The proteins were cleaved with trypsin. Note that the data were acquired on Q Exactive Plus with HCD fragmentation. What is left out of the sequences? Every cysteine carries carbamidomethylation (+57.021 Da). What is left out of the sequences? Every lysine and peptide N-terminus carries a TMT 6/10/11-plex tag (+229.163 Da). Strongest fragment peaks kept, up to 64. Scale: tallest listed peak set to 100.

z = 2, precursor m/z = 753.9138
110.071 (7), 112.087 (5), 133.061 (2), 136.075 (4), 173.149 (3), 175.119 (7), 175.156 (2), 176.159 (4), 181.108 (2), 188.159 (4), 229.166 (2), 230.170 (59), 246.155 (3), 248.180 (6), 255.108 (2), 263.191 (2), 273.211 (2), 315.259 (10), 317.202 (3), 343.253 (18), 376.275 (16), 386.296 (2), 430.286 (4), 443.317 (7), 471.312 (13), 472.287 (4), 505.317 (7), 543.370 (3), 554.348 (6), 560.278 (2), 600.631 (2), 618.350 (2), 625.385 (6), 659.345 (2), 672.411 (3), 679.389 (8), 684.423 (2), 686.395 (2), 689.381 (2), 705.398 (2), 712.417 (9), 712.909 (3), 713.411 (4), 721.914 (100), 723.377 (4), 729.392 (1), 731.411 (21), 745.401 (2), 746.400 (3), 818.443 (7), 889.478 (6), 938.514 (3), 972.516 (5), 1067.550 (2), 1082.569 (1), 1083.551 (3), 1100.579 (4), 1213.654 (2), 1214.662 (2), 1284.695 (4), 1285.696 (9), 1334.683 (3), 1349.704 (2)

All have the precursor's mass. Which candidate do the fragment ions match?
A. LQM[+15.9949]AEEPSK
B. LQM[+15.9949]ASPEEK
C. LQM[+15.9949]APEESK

B. In terms of matched b and y ions, the counts are 7 for A, 9 for B and 7 for C.

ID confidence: confident
Explained peaks:
| m/z | ion |
|---|---|
| 230.17 | cleaved tag |
| 315.26 | a_1 |
| 343.25 | b_1 |
| 376.28 | y_1 |
| 443.32 | a_2 |
| 471.31 | b_2 |
| 505.32 | y_2 |
| 554.35 | b_3-64 |
| 618.35 | b_3 |
| 625.39 | b_4-64 |
| 689.38 | b_4 |
| 712.42 | b_5-64 |
| 721.91 | prec-64^2 |
| 731.41 | y_4 |
| 745.40 | prec-17^2 |
| 818.44 | y_5 |
| 889.48 | y_6 |
| 938.51 | b_7-64 |
| 972.52 | y_7-64 |
| 1067.55 | b_8-64 |
| 1100.58 | y_8-64 |